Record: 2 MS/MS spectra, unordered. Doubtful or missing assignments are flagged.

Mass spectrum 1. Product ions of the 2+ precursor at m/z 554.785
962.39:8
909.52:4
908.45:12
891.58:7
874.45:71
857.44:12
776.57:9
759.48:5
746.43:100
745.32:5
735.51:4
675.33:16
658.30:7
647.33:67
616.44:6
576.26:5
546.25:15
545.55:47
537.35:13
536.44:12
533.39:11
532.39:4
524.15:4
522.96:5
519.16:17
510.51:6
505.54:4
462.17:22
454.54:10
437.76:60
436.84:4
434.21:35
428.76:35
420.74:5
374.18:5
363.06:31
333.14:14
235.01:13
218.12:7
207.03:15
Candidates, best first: {"AQ(deam)YEEIARK": "90%"}
Mods: deamidation on Q2 | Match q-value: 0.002 | Stretches of unproven order: E5-I6, A7-R8
Labelled peaks: p-H2O^2 545.55 | y8^2 519.16 | y7 908.45 | b8 962.39 | y7-NH3 891.58 | y5 616.44 | y6 745.32 | y3 374.18 | y7 13C 909.52 | b6 735.51

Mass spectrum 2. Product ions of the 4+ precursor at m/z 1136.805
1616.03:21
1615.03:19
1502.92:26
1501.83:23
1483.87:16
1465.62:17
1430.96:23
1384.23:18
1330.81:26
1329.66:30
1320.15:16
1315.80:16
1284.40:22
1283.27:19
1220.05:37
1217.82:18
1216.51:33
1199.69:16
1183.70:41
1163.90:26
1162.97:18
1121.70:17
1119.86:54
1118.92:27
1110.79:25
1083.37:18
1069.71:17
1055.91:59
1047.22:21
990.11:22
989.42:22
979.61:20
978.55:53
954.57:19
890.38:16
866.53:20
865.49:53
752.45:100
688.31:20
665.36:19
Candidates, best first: {"LDNLQQEIDFLTALYQAELSQMQTQISETNVILSM(ox)DNNR via the M+1 peak": "30%", "LDNLQQEIDFLTALYQAELSQMQTQISETN(deam)VILSM(ox)DNNR": "15%", "LDNLQQEIDFLTALYQAELSQMQTQ(deam)ISETNVILSM(ox)DNNR": "15%", "LDNLQQEIDFLTALYQAELSQMQ(deam)TQISETNVILSM(ox)DNNR": "15%"}
Labelled peaks for the first candidate: y6 752.45 | y18^2 1055.91 | y19^2 1119.86 | y7 865.49 | y8 978.55 | y21^2 1220.05 | b10 1216.51 | b11 1329.66 | b13 13C 1502.92 | b11 13C 1330.81 | b12 1430.96 | b13 1501.83 | y22^2 1284.40 | y17^2 990.11 | b14 13C 1616.03 | y7 13C 866.53 | y8 13C 979.61 | b22^2 1283.27 | y5 665.36 | b14 1615.03 | b8 954.57 | b21^2 1217.82 | y20^2 1162.97 | y25^2 1465.62 | b9 1069.71 | b10-NH3 1199.69 | b13-H2O 1483.87

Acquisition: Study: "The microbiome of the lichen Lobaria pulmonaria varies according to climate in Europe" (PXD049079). Source organism: Lobaria pulmonaria. The study asks whether the bacterial microbiome of the lung lichen Lobaria pulmonaria varies with long-term climate, short-term weather, sampling season and fungal or algal genotype. Lichen thalli from sites in several climatic regions were analysed by gel-based metaproteomics, with a differential comparison between Sub-Atlantic Lowland and Alpine regions. Digestion of the proteins employed trypsin. Recorded with CID fragmentation (instrument: LTQ Orbitrap Elite). Fragment masses are of low resolution, good to about 0.5 m/z.